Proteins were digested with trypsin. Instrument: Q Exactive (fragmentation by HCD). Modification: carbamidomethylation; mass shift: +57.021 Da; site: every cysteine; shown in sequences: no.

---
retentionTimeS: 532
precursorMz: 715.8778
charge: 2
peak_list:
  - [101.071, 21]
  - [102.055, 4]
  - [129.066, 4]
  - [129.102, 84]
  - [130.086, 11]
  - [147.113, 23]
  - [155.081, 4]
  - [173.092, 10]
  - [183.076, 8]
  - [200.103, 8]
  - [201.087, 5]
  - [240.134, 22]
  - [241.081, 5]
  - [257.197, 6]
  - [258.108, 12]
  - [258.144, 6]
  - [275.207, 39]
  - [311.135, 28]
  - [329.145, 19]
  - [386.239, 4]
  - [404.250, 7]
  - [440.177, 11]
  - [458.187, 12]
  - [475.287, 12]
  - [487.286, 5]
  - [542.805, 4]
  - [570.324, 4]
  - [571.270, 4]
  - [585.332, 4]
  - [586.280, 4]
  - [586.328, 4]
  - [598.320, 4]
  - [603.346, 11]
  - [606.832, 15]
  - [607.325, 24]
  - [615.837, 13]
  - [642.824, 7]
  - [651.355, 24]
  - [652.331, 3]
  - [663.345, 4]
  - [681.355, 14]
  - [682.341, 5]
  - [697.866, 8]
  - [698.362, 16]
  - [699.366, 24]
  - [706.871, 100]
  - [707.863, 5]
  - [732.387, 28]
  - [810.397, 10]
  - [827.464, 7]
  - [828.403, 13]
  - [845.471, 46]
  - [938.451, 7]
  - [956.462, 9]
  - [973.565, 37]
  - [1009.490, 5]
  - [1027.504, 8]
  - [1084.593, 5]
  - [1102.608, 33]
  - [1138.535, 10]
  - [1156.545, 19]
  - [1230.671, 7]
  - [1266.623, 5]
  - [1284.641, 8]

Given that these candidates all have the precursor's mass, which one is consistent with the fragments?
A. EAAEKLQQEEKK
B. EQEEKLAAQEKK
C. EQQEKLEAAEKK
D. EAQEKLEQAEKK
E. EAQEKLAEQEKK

Chosen: D (EAQEKLEQAEKK). Looking at matched b and y ions, we get 11 for A, 11 for B, 11 for C, 24 for D and 20 for E.

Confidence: 0.99
Labelled peaks:
immonium Q: 101.071
a1+: 102.055
y1-H2O+: 129.102
y1-NH3+: 130.086
y1+: 147.113
a2+: 173.092
b2-H2O+: 183.076
internal-AQ: 200.103
b2+: 201.087
internal-EK-H2O: 240.134
y2-H2O+: 257.197
internal-QE: 258.108
internal-EK: 258.144
y2+: 275.207
b3-H2O+: 311.135
b3+: 329.145
y3-H2O+: 386.239
y3+: 404.250
b4-H2O+: 440.177
b4+: 458.187
y4+: 475.287
y8++: 487.286
y9-H2O++: 542.805
y5-H2O+: 585.332
b5+: 586.280
y5+: 603.346
y10-H2O++: 606.832
y10-NH3++: 607.325
y10++: 615.837
b11++: 642.824
y11++: 651.355
b6-H2O+: 681.355
b6-NH3+: 682.341
b6+: 699.366
prec-H2O++: 706.871
y6+: 732.387
b7-H2O+: 810.397
y7-H2O+: 827.464
b7+: 828.403
y7+: 845.471
b8-H2O+: 938.451
b8+: 956.462
y8+: 973.565
b9-H2O+: 1009.490
b9+: 1027.504
y9-H2O+: 1084.593
y9+: 1102.608
b10-H2O+: 1138.535
b10+: 1156.545
y10+: 1230.671
b11-H2O+: 1266.623
b11+: 1284.641